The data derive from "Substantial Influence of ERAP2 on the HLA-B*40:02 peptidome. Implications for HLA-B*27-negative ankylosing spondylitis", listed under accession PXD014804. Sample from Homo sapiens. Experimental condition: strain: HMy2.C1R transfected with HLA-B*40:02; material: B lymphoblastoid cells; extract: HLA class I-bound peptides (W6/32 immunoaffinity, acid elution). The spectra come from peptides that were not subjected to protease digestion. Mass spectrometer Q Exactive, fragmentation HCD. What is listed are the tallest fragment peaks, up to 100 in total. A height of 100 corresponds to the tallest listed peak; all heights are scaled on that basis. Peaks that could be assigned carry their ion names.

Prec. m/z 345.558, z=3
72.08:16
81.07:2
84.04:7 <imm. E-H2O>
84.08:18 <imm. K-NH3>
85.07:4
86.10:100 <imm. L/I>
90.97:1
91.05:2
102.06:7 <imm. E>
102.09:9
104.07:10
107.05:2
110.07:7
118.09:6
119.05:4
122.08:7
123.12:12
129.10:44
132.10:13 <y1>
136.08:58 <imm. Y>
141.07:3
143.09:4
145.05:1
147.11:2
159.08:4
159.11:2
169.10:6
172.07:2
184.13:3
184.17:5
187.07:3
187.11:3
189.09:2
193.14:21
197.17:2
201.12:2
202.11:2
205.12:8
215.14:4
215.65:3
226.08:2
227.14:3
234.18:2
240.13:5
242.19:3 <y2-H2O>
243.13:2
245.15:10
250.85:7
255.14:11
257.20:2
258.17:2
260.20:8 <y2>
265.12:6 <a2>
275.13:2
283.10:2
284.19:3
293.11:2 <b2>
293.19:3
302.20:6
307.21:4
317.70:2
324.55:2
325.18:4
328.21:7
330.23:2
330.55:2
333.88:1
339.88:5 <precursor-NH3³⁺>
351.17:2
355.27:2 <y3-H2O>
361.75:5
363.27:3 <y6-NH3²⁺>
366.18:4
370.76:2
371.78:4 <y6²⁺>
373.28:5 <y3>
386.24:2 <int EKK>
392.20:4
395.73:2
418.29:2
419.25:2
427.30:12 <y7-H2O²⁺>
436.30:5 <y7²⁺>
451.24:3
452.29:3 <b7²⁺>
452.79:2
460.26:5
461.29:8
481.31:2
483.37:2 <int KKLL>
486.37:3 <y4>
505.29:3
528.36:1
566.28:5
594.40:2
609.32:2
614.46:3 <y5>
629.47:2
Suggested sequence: YEKKLLKL 0.99
Mods: none
Formula: C50H87N11O12
Share of listed intensity explained: 44%
Cleavages seen: 7 of 7
Species: Homo sapiens